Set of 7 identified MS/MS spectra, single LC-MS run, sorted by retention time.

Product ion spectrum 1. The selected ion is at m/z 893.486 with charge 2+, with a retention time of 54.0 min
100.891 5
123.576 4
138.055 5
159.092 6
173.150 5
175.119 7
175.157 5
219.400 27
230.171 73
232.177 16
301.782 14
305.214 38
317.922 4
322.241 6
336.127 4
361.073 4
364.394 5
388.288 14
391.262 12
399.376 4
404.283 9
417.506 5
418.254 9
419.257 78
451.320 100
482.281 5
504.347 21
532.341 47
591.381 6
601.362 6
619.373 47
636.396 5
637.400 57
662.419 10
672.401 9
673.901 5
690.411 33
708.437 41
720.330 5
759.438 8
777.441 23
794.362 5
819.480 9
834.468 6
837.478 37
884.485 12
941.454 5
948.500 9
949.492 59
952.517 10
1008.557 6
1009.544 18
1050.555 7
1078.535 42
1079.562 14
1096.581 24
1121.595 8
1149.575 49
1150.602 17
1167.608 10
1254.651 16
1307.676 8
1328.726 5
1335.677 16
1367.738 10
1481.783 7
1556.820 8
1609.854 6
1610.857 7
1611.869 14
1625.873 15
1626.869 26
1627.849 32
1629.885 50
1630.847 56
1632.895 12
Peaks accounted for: 451.320 -> y1 | 637.400 -> y2 | 708.437 -> y3 | 837.478 -> y4 | 952.517 -> y5 | 1167.608 -> y8 | 419.257 -> b1 | 532.341 -> b2 | 619.373 -> b3 | 690.411 -> b4 | 777.441 -> b5 | 834.468 -> b6 | 949.492 -> b7 | 1078.535 -> b8 | 1149.575 -> b9 | 819.480 -> y4-H2O | 601.362 -> b3-H2O | 672.401 -> b4-H2O | 759.438 -> b5-H2O | 391.262 -> a1 | 504.347 -> a2 | 591.381 -> a3 | 662.419 -> a4 | 884.485 -> precursor-H2O(2+) | 159.092 -> immonium W | 305.214 -> cleaved tag
Possible identities:
* (tmtpro)-NLSASGDEAWK(tmtpro)	99%
Modifications: a TMTpro tag on the N-terminus and a TMTpro tag on K11; Precursor neutral mass: 1784.957 Da; Order not fixed by the main ion series: none

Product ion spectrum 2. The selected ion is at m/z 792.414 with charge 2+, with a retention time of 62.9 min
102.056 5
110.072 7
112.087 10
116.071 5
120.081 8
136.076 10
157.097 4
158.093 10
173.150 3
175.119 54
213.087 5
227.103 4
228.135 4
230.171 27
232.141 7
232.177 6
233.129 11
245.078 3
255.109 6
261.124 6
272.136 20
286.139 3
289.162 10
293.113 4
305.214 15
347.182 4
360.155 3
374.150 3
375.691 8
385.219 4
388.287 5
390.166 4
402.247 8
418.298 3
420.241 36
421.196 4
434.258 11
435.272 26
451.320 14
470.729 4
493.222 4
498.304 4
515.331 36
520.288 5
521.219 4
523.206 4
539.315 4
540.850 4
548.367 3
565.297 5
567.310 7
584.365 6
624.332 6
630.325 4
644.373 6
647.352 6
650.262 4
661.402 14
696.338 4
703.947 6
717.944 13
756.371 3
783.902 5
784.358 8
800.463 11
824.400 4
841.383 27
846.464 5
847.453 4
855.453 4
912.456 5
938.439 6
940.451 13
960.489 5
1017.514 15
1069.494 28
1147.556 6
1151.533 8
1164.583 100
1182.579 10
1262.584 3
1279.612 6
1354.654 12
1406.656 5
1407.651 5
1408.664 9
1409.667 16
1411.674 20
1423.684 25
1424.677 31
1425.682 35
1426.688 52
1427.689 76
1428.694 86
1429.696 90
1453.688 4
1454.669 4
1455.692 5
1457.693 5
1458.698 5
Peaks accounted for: 175.119 -> y1 | 289.162 -> y2 | 402.247 -> y3 | 515.331 -> y4 | 644.373 -> y5 | 800.463 -> y7 | 960.489 -> y8 | 1017.514 -> y9 | 1164.583 -> y10 | 420.241 -> b1 | 567.310 -> b2 | 624.332 -> b3 | 784.358 -> b4 | 841.383 -> b5 | 940.451 -> b6 | 1069.494 -> b7 | 1182.579 -> b8 | 158.093 -> y1-NH3 | 272.136 -> y2-NH3 | 385.219 -> y3-NH3 | 498.304 -> y4-NH3 | 1147.556 -> y10-NH3 | 539.315 -> a2 | 756.371 -> a4 | 912.456 -> a6 | 783.902 -> precursor-NH3(2+) | 286.139 -> internal-GVE | 374.150 -> internal-GC(cam)GV | 102.056 -> immonium E | 112.087 -> immonium R-NH3 | 120.081 -> immonium F | 305.214 -> cleaved tag
Possible identities:
* (tmtpro)-DFGC(cam)GVELINR	99%
Modifications: a TMTpro tag on the N-terminus and carbamidomethylation on C4; Precursor neutral mass: 1582.813 Da; Order not fixed by the main ion series: none
Probably co-isolated: (tmtpro)-EMMQNPDFLR, 2+, precursor 792.90. Ions: 435.272 -> y3 | 565.297 -> b2 | 647.352 -> y5 | 696.338 -> b3 | 824.400 -> b4 | 938.439 -> b5 | 1151.533 -> y9

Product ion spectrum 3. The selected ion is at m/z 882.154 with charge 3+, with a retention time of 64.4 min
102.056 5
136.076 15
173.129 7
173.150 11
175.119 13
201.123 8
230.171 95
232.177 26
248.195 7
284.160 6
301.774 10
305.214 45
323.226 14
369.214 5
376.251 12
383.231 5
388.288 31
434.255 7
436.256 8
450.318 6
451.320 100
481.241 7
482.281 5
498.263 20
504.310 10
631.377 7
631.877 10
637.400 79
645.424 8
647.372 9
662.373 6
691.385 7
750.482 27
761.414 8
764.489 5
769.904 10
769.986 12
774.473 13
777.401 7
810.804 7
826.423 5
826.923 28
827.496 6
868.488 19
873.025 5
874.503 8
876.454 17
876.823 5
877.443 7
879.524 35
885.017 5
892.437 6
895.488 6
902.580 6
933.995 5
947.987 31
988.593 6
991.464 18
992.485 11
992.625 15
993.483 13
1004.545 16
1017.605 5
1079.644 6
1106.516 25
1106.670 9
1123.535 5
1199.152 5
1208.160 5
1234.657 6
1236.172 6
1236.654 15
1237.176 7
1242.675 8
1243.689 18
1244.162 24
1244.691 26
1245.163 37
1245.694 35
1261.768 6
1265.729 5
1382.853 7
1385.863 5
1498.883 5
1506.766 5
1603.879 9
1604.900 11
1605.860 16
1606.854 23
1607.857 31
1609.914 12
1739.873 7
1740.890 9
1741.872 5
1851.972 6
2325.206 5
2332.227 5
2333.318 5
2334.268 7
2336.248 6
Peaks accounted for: 451.320 -> y1 | 637.400 -> y2 | 750.482 -> y3 | 879.524 -> y4 | 992.625 -> y5 | 1106.670 -> y6 | 769.986 -> y7(2+) | 827.496 -> y8(2+) | 885.017 -> y9(2+) | 810.804 -> y12(3+) | 647.372 -> b3 | 761.414 -> b4 | 876.454 -> b5 | 991.464 -> b6 | 769.904 -> b8(2+) | 826.923 -> b9(2+) | 947.987 -> b11(2+) | 1004.545 -> b12(2+) | 933.995 -> y10-NH3(2+) | 102.056 -> immonium E | 305.214 -> cleaved tag
Possible identities:
* (ac)-GDK(tmtpro)NDDDK(tmtpro)NIEIWK(tmtpro)	99%
Modifications: acetylation on the N-terminus, a TMTpro tag on K3, a TMTpro tag on K8 and a TMTpro tag on K14; Precursor neutral mass: 2643.440 Da; Order not fixed by the main ion series: G1-D2

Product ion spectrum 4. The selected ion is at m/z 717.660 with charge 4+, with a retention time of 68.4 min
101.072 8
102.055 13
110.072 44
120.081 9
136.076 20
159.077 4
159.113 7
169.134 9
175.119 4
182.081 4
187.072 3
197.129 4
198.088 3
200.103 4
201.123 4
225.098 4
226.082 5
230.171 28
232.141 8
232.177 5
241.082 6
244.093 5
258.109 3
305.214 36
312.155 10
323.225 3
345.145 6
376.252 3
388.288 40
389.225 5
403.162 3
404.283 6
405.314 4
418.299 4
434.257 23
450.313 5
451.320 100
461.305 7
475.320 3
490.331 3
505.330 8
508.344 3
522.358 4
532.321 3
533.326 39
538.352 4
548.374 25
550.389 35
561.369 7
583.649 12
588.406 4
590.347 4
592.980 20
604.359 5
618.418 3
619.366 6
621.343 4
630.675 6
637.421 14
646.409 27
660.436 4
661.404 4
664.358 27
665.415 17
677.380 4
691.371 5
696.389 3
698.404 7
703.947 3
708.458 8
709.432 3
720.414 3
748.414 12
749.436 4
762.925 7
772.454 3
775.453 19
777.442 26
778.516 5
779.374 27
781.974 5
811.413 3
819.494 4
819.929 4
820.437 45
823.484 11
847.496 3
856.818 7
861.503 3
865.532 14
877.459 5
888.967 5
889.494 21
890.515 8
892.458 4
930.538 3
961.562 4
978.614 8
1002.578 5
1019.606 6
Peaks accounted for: 451.320 -> y1 | 550.389 -> y2 | 665.415 -> y3 | 865.532 -> y5 | 978.614 -> y6 | 434.257 -> b1 | 779.374 -> b4 | 892.458 -> b5 | 698.404 -> b7(2+) | 762.925 -> b8(2+) | 820.437 -> b9(2+) | 888.967 -> b10(2+) | 592.980 -> b10(3+) | 630.675 -> b11(3+) | 677.380 -> internal-K(tmtpro)ED | 748.414 -> internal-AK(tmtpro)ED | 102.055 -> immonium E | 110.072 -> immonium H | 305.214 -> cleaved tag
Possible identities:
* (tmtpro)-ETEDIAK(tmtpro)EDHLLSIDVK(tmtpro)	99%
Modifications: a TMTpro tag on the N-terminus, a TMTpro tag on K7 and a TMTpro tag on K17; Precursor neutral mass: 2866.611 Da; Order not fixed by the main ion series: T2-D4, A6-K7, S13-I14
Probably co-isolated: (tmtpro)-EVIENLK(tmtpro)QEEEGK(tmtpro)EPVDASVK(tmtpro), 5+, precursor 718.21. Ions: 533.326 -> b2 | 637.421 -> y3 | 646.409 -> b3 | 708.458 -> y4 | 775.453 -> b4 | 823.484 -> y5 | 889.494 -> b5 | 1002.578 -> b6 | 1019.606 -> y7

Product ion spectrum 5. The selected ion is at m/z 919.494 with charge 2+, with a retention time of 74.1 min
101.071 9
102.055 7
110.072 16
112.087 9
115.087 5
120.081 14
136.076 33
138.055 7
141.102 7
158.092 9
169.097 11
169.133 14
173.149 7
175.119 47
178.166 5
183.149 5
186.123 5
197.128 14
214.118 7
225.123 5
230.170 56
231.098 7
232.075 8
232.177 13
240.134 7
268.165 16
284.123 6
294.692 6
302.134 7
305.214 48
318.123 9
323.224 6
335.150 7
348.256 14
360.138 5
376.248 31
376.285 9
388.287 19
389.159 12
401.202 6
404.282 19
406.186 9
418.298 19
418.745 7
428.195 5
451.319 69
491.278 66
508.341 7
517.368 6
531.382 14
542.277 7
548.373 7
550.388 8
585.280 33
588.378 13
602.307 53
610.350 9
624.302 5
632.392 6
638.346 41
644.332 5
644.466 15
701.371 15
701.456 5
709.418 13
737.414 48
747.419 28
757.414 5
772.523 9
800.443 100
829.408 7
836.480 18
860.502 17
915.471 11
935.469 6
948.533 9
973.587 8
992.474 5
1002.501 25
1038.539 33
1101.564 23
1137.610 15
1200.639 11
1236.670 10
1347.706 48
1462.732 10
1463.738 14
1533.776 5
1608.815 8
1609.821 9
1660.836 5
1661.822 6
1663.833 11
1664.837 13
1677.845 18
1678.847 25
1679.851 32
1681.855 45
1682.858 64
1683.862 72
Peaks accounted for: 175.119 -> y1 | 335.150 -> y2 | 406.186 -> y3 | 602.307 -> y5 | 701.371 -> y6 | 800.443 -> y7 | 915.471 -> y8 | 1002.501 -> y9 | 1101.564 -> y10 | 1200.639 -> y11 | 1347.706 -> y12 | 1462.732 -> y13 | 376.248 -> b1 | 491.278 -> b2 | 638.346 -> b3 | 737.414 -> b4 | 836.480 -> b5 | 1038.539 -> b7 | 1137.610 -> b8 | 1236.670 -> b9 | 158.092 -> y1-NH3 | 318.123 -> y2-NH3 | 389.159 -> y3-NH3 | 585.280 -> y5-NH3 | 348.256 -> a1 | 610.350 -> a3 | 709.418 -> a4 | 169.133 -> internal-VP-CO | 197.128 -> internal-VP | 232.075 -> internal-AC(cam) | 268.165 -> internal-PVA | 284.123 -> internal-VSD-H2O | 302.134 -> internal-VSD | 401.202 -> internal-VVSD | 428.195 -> internal-PVAC(cam) | 112.087 -> immonium R-NH3 | 120.081 -> immonium F | 305.214 -> cleaved tag | 1463.738 -> y13 M+1
Possible identities:
* (tmtpro)-ADFVVSDVVPVAC(cam)R	99%
Modifications: a TMTpro tag on the N-terminus and carbamidomethylation on C13; Precursor neutral mass: 1836.973 Da; Order not fixed by the main ion series: P10-V11
Probably co-isolated: (tmtpro)-VLDDLIQNENETANK(tmtpro)K(tmtpro), 3+, precursor 919.52. Ions: 451.319 -> y1 | 517.368 -> b2 | 632.392 -> b3 | 747.419 -> b4 | 860.502 -> b5 | 973.587 -> b6

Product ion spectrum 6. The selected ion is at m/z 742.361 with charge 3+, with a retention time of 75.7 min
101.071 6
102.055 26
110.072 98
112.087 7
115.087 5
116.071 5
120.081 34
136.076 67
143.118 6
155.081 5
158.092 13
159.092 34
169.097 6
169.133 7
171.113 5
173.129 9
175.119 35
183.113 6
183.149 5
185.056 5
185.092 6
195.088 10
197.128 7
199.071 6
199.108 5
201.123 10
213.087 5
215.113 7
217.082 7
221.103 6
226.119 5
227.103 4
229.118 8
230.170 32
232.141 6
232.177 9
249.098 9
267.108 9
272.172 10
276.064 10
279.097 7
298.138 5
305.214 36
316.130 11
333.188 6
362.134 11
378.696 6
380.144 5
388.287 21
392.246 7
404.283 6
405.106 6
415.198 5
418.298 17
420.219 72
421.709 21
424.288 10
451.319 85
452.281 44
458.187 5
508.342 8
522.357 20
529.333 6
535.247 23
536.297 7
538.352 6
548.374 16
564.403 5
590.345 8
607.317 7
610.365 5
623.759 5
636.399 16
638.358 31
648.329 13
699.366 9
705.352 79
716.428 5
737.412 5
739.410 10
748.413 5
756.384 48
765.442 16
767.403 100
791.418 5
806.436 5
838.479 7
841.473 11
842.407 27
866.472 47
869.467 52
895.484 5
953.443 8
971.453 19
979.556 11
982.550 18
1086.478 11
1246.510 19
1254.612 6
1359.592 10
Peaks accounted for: 175.119 -> y1 | 232.141 -> y2 | 333.188 -> y3 | 420.219 -> y4 | 535.247 -> y5 | 648.329 -> y6 | 705.352 -> y7 | 842.407 -> y8 | 421.709 -> y8(2+) | 971.453 -> y9 | 1086.478 -> y10 | 1246.510 -> y11 | 623.759 -> y11(2+) | 1359.592 -> y12 | 452.281 -> b1 | 638.358 -> b2 | 767.403 -> b3 | 866.472 -> b4 | 979.556 -> b5 | 1254.612 -> b7 | 158.092 -> y1-NH3 | 215.113 -> y2-NH3 | 953.443 -> y9-H2O | 424.288 -> a1 | 610.365 -> a2 | 739.410 -> a3 | 838.479 -> a4 | 143.118 -> internal-GI-CO | 171.113 -> internal-GI | 195.088 -> internal-HG | 201.123 -> internal-EV-CO | 229.118 -> internal-EV | 249.098 -> internal-EH-H2O | 267.108 -> internal-EH | 276.064 -> internal-C(cam)D | 316.130 -> internal-WE | 405.106 -> internal-C(cam)DE | 415.198 -> internal-WEV | 102.055 -> immonium E | 110.072 -> immonium H | 112.087 -> immonium R-NH3 | 120.081 -> immonium F | 159.092 -> immonium W | 305.214 -> cleaved tag
Possible identities:
* (tmtpro)-FWEVIC(cam)DEHGIDSTGR	99%
Modifications: a TMTpro tag on the N-terminus and carbamidomethylation on C6; Precursor neutral mass: 2224.061 Da; Order not fixed by the main ion series: none
Probably co-isolated: (tmtpro)-SSGYGLIYDTVENAK(tmtpro), 3+, precursor 742.40. Ions: 451.319 -> y1 | 522.357 -> y2 | 536.297 -> b3 | 636.399 -> y3 | 699.366 -> b4 | 756.384 -> b5 | 765.442 -> y4 | 869.467 -> b6 | 982.550 -> b7

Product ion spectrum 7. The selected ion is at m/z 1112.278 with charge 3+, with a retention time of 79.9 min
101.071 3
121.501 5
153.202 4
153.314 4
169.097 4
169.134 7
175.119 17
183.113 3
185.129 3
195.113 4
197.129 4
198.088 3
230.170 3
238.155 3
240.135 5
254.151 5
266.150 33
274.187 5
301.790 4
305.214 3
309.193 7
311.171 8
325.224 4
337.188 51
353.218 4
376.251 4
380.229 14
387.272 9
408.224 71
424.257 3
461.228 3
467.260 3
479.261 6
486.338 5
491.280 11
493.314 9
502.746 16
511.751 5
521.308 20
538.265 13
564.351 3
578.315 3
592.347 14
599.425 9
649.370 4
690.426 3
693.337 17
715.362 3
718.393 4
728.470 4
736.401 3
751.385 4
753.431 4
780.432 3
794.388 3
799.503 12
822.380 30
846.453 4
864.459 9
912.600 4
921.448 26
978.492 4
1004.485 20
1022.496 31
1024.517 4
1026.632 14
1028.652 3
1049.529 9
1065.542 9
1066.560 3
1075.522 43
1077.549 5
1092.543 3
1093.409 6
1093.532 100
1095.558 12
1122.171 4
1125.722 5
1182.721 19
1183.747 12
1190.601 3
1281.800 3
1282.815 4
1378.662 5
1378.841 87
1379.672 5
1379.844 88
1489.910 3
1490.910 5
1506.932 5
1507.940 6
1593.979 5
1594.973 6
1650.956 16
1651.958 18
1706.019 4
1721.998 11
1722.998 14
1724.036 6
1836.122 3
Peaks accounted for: 175.119 -> y1 | 274.187 -> y2 | 387.272 -> y3 | 486.338 -> y4 | 599.425 -> y5 | 728.470 -> y6 | 799.503 -> y7 | 1026.632 -> y9 | 1182.721 -> y11 | 1281.800 -> y12 | 1378.841 -> y13 | 1650.956 -> y16 | 1721.998 -> y17 | 376.251 -> b1 | 491.280 -> b2 | 578.315 -> b3 | 693.337 -> b4 | 822.380 -> b5 | 921.448 -> b6 | 1022.496 -> b7 | 1093.532 -> b8 | 1004.485 -> b7-H2O | 1075.522 -> b8-H2O | 794.388 -> a5 | 1065.542 -> a8 | 169.097 -> internal-AP | 169.134 -> internal-PV-CO | 185.129 -> internal-AI | 195.113 -> internal-PP | 197.129 -> internal-PV | 240.135 -> internal-PAA | 254.151 -> internal-PVG | 266.150 -> internal-APP | 311.171 -> internal-PAAA | 337.188 -> internal-APPA | 353.218 -> internal-PVGV | 408.224 -> internal-PPAAA | 424.257 -> internal-PAAAI | 467.260 -> internal-PVGVN | 521.308 -> internal-PPAAAI | 101.071 -> immonium Q | 305.214 -> cleaved tag | 1379.844 -> y13 M+1 | 1651.958 -> y16 M+1 | 1722.998 -> y17 M+1
Possible identities:
* (tmtpro)-ADSDEVTAPPAAAIAGSQPVGVNIAELVLVR	99%
Modifications: a TMTpro tag on the N-terminus; Precursor neutral mass: 3333.812 Da; Order not fixed by the main ion series: P9-I14, G16-Q18, G21-V22, N23-I24

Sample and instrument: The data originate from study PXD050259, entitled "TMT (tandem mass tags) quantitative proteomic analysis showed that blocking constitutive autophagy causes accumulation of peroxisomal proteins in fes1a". The analysed material came from Arabidopsis thaliana. Experimental condition: material: seedlings; medium: MS solid medium. The peptides result from digestion with trypsin. For these measurements the instrument was Q Exactive HF and fragmentation was done by HCD.